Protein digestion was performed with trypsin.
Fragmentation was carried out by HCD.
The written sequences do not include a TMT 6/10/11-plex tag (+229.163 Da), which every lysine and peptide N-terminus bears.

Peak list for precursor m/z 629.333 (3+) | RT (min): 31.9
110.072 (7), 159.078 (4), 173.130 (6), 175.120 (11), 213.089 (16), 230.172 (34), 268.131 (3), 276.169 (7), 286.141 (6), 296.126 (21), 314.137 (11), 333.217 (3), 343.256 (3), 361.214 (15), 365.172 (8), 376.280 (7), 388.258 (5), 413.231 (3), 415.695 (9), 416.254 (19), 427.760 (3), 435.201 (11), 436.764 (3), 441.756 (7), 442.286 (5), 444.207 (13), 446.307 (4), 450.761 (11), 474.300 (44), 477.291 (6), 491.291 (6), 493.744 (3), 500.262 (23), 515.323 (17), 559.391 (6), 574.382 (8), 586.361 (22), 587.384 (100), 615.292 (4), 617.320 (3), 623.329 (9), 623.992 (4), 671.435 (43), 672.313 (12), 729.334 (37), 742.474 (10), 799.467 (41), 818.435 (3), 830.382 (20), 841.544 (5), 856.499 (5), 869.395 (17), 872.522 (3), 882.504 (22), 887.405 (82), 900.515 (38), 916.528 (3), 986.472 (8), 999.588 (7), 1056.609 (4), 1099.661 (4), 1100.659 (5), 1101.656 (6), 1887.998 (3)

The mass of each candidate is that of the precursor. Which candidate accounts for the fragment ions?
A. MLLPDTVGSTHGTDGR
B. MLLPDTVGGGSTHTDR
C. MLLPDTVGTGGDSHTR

C, sequence MLLPDTVGTGGDSHTR.

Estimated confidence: 99%
Peak assignments: H immonium 110.072, internal-GT 159.078, y1 175.120, internal-PD 213.089, tag ion 230.172, y2 276.169, internal-PDT-H2O 296.126, internal-PDT 314.137, a1 333.217, b1 361.214, y7++ 365.172, y3 413.231, y8++ 415.695, y9-H2O++ 435.201, y9++ 444.207, a2 446.307, b2 474.300, y10++ 493.744, y4 500.262, a3 559.391, b3 587.384, y5 615.292, precursor-H2O+++ 623.329, y6 672.313, y7 729.334, b5 799.467, y8 830.382, y9-H2O 869.395, a6 872.522, b6-H2O 882.504, y9 887.405, b6 900.515, y10 986.472, b7 999.588, b8 1056.609